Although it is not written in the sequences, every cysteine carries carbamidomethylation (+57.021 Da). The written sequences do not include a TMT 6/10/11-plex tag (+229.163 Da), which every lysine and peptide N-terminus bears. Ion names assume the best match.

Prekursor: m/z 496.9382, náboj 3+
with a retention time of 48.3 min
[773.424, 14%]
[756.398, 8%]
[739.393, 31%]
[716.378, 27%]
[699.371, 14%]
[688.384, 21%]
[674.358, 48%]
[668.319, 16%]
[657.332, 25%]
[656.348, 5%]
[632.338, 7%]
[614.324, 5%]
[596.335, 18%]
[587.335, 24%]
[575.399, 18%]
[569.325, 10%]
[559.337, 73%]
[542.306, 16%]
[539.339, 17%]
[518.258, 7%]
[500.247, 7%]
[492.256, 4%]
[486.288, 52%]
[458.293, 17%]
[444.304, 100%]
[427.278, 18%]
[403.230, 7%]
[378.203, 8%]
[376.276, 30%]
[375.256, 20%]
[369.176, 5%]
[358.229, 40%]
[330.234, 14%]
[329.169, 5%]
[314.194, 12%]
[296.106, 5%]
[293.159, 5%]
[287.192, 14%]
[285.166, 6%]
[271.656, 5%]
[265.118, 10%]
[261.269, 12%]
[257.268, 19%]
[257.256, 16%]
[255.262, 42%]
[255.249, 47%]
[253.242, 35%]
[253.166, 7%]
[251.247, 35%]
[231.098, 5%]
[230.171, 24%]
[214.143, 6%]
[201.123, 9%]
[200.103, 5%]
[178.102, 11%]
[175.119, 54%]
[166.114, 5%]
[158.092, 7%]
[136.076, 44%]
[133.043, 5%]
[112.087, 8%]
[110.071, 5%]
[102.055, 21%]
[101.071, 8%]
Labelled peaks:
m/z 444.30: y3
m/z 559.34: y4
m/z 175.12: y1
m/z 486.29: b3
m/z 674.36: y5
m/z 358.23: b2
m/z 716.38: b5
m/z 657.33: y5-NH3
m/z 230.17: tag ion
m/z 587.34: b4
m/z 102.06: imm(E)
m/z 688.38: a5
m/z 427.28: y3-NH3
m/z 458.29: a3
m/z 542.31: y4-NH3
m/z 287.19: b1
m/z 330.23: a2
m/z 773.42: y6
m/z 314.19: y2-NH3
m/z 569.33: b4-H2O
m/z 101.07: imm(Q)
m/z 112.09: imm(R-NH3)
m/z 756.40: y6-NH3
m/z 158.09: y1-NH3
m/z 500.25: N(deam)DLR internal
m/z 214.14: y3-NH3 2+
m/z 271.66: y4-NH3 2+
m/z 329.17: y5-NH3 2+
m/z 231.10: TE internal
m/z 200.10: AQ internal
m/z 656.35: y5-H2O
m/z 166.11: y2 2+
Likeliest peptide: GAQTEVN(deam)DLRR
Estimated confidence: confident, 99%
PTMs: deamidation on N7
Molecular formula: C58[13C]4H106N19[15N]O22
Calculated monoisotopic mass: 1487.7895 Da
Intensity explained: 57%
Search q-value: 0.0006
Source protein: Keratin 18a, tandem duplicate 1 (A0A3Q2DAG1)

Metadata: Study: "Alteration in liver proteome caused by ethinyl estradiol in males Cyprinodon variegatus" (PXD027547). Organism of origin: Cyprinodon variegatus. Experimental condition: run type: fraction series; material: liver; sex: male; TMT mix: 5 ethinyl estradiol 100 ng/L pools and 5 solvent control (DMSO) pools; time: 7 days exposure. Cleavage enzyme: trypsin. Data were collected on LTQ Orbitrap Elite.